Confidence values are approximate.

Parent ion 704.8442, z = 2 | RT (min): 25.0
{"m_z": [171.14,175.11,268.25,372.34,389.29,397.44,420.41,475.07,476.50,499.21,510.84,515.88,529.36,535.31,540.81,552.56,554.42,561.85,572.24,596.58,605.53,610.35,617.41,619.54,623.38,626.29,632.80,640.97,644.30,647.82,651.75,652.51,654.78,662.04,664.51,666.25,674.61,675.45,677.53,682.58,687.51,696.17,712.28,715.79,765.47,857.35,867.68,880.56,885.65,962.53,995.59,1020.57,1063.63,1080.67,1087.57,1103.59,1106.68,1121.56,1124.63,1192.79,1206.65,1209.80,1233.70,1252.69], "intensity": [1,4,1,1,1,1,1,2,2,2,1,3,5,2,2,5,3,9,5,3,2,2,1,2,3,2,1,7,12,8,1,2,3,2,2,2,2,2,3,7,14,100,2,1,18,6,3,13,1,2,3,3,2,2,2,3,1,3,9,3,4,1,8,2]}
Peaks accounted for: 175.11 is y1, 389.29 is y3, 529.36 is b4, 623.38 is y5, 626.29 is b5-H2O, 640.97 is y11++, 644.30 is b5, 677.53 is y6-NH3, 696.17 is p-H2O++, 765.47 is y7, 857.35 is b8, 880.56 is y8, 995.59 is y9, 1020.57 is b9, 1103.59 is b10-H2O, 1121.56 is b10, 1124.63 is y10, 1206.65 is a11
Shortlist: {"QREDDAAAYTLR": "99%"}
Mods: none; Chemical formula: C58H93N19O22; Share of listed intensity explained: 61%; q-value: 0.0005; Residues whose order the peaks leave open: none

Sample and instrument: Conditions of this sample: run type: fraction series; organism: Candidatus Nanohaloarchaeum antarcticus with Halorubrum lacusprofundi (enrichment co-culture); material: cells (whole cell protein extract); extract: SDS-PAGE gel slice, in-gel trypsin digest; fraction: gel slice 175-315 kDa. Proteins were proteolysed with trypsin. The instrument in this experiment was Orbitrap Fusion Lumos. Expect fragment mass errors of up to 0.5 m/z.